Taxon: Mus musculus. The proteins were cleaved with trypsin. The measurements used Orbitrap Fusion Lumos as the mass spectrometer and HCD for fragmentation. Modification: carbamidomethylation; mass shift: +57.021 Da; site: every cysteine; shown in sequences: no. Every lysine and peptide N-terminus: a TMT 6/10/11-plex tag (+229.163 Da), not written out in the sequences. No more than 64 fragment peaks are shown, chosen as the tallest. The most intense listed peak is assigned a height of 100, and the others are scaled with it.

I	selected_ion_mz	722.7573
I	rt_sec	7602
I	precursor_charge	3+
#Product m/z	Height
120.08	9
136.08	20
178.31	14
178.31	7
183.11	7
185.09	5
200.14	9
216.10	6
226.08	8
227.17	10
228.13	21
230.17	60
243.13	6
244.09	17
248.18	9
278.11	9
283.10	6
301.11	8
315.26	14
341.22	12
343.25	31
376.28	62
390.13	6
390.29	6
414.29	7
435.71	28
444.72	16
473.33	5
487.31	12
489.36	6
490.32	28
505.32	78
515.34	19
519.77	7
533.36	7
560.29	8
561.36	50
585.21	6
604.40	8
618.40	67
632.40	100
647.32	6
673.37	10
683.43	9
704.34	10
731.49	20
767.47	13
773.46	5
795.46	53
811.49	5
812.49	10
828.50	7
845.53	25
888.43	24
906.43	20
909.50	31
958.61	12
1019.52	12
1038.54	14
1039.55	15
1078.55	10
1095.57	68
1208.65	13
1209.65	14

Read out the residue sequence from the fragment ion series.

From precursor m/z 722.7573 and charge 3+, the neutral mass comes to 2165.250 Da.

The y ladder begins at 19.018 (water plus a proton) and is read from the C-terminus:
y1 376.28: +357.26 = K(+229.16)
y2 505.32: +129.04 = E
y3 618.40: +113.08 = L/I
y4 731.49: +113.09 = L/I
y5 845.53: +114.04 = N
y6 958.61: +113.08 = L/I
From the last y ion to the whole peptide (MH+): 1207.65 = an unread stretch

Start at 1.007 (a proton) and follow the b series from the N-terminus:
b1 343.25: +342.24 = L/I with the terminal +229.16
b2 490.32: +147.07 = F
b3 561.36: +71.04 = A
b4 632.40: +71.04 = A
b5 795.46: +163.06 = Y
b6 909.50: +114.04 = N
b7 1038.54: +129.04 = E
b8 1095.57: +57.03 = G
b9 1208.65: +113.08 = L/I

The match is the peptide LFAAYNEGIINLLEK. Its calculated mass is 2165.250 Da. The steps do not tell L from I, so the letters chosen there are not shown by the ladders.

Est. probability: 99%
Peak labels:
632.40  b4
505.32  y2
1095.57  b8
618.40  y3
376.28  y1
230.17  intact tag
795.46  b5
561.36  b3
909.50  b6
343.25  b1
490.32  b2
845.53  y5
228.13  IN internal
731.49  y4
136.08  imm Y
244.09  NE internal
1039.55  b7 isotope
1209.65  b9 isotope
1038.54  b7
315.26  a1
1208.65  b9
767.47  a5
958.61  y6
487.31  y2-18
341.22  IIN internal
1078.55  b8-17
227.17  II internal
200.14  IN-28 internal
120.08  imm F
278.11  YN internal
604.40  a4
301.11  NEG internal
226.08  NE-18 internal
533.36  a3
828.50  y5-17
243.13  LE internal
216.10  NE-28 internal
283.10  NEG-18 internal